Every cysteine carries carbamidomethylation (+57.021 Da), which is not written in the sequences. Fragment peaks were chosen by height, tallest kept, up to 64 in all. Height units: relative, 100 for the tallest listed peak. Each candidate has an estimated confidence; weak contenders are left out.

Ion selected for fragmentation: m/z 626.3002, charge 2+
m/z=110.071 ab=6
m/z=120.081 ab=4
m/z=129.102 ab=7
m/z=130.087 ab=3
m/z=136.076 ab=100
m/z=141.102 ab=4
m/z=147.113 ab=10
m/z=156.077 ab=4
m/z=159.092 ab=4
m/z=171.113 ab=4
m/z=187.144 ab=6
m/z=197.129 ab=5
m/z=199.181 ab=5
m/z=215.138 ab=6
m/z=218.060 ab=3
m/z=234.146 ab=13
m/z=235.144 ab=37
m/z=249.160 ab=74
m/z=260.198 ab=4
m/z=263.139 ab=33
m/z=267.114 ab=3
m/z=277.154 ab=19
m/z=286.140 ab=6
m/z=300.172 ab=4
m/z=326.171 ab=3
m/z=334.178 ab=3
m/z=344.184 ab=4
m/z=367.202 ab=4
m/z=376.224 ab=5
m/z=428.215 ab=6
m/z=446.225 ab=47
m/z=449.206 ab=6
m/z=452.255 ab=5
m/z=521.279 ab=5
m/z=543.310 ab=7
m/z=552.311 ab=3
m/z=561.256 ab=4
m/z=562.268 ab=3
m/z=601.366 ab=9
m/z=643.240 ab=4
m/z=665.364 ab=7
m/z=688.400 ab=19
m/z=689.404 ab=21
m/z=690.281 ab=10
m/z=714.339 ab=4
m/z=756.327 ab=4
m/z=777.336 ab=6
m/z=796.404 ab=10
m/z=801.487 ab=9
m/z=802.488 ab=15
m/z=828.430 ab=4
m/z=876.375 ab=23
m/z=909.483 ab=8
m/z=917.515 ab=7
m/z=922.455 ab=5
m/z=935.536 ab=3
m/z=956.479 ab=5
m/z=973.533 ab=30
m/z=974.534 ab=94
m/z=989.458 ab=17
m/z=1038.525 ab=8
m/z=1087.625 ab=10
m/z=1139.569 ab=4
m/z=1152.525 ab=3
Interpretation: VYLWEDPN[+0.9840]SK 98%
PTMs: deamidation on N8
Elemental formula: C58H82N12O19
Monoisotopic mass: 1250.5819 Da
Source protein: Fatty acid synthase (Fasn, P19096)
Residues: 958-967
Taxon: Mus musculus
Peak assignments: 147.113 is y1, 234.146 is y2, 446.225 is y4, 561.256 is y5, 876.375 is y7, 989.458 is y8, 1152.525 is y9, 263.139 is b2, 376.224 is b3, 129.102 is y1-H2O, 130.087 is y1-NH3, 428.215 is y4-H2O, 235.144 is a2, 136.076 is Y immonium, 159.092 is W immonium

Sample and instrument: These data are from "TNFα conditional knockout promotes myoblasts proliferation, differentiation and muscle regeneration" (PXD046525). This sample is of Mus musculus origin. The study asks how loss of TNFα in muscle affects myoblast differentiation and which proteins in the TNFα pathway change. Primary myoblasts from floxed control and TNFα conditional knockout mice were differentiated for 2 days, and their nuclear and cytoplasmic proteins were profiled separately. Conditions of this sample: material: primary myoblasts; genotype: floxed control (Tnf flox); time: 2 days differentiation; extract: cytoplasmic protein fraction. Digestion was done with trypsin. How were the spectra acquired? On Orbitrap Exploris 480, using HCD.